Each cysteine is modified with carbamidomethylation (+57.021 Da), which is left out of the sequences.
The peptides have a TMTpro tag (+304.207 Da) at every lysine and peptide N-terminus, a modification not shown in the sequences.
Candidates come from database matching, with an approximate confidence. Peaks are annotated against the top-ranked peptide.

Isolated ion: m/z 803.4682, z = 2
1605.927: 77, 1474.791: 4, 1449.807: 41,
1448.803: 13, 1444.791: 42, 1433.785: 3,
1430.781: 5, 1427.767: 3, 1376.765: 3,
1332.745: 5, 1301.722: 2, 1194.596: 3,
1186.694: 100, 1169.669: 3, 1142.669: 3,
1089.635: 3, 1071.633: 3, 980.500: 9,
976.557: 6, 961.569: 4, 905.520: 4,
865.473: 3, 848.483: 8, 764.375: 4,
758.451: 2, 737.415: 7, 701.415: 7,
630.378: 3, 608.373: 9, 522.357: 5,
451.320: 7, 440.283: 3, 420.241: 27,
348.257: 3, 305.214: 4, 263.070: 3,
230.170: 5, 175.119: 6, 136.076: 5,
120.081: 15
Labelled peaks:
175.119: y1+
758.451: y6+
905.520: y7+
976.557: y8+
1186.694: y10+
420.241: b1+
630.378: b3+
701.415: b4+
848.483: b5+
961.569: b6+
1089.635: b7+
1169.669: y10-NH3+
1605.927: precursor+
120.081: immonium F
305.214: cleaved tag
Assignment: DPLAFLQTLQR 99%
Modified residues: only the fixed ones; Elemental formula: C67[13C]7H121N17[15N]2O20; Calculated monoisotopic mass: 1604.9211 Da; Precursor error: +0.5 ppm; Bonds covered: 7 of 10; From protein: 25/26-hydroxycholesterol 7alpha-hydroxylase (Cyp7b1, A6IHA6); Neutral mass: 1604.922 Da; Order not shown by the fragments: P2-L3, T8-Q10

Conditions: The sample derives from Rattus norvegicus. Recorded for this sample: material: hippocampus; time: young adult (8 weeks old at start); tmt mix: ethanol gavage and water gavage rats; fraction: 18. The peptides result from digestion with trypsin. Spectra from Q Exactive HF.